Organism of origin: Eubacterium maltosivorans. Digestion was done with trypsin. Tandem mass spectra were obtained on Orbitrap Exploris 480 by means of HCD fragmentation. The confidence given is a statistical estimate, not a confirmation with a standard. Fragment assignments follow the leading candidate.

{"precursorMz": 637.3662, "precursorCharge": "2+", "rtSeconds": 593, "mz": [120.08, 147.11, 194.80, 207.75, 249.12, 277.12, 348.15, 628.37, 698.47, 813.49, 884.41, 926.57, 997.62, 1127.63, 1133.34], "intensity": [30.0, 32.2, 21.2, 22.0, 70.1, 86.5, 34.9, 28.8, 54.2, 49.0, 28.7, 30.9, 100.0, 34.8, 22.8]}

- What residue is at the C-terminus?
  The residue is lysine (K).

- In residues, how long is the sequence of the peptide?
  11 residues.

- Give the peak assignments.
  120.08 immonium F, 147.11 y1, 249.12 a2, 277.12 b2, 348.15 b3, 628.37 p-H2O(2+), 698.47 y6, 813.49 y7, 926.57 y8, 997.62 y9, 1127.63 b10

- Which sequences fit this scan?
  FEALDARPVKK
Est. probability: 99%

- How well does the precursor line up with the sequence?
  Calculated m/z 637.3668 implies an error of -0.9 ppm.

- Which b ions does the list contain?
  b2, b3 and b10.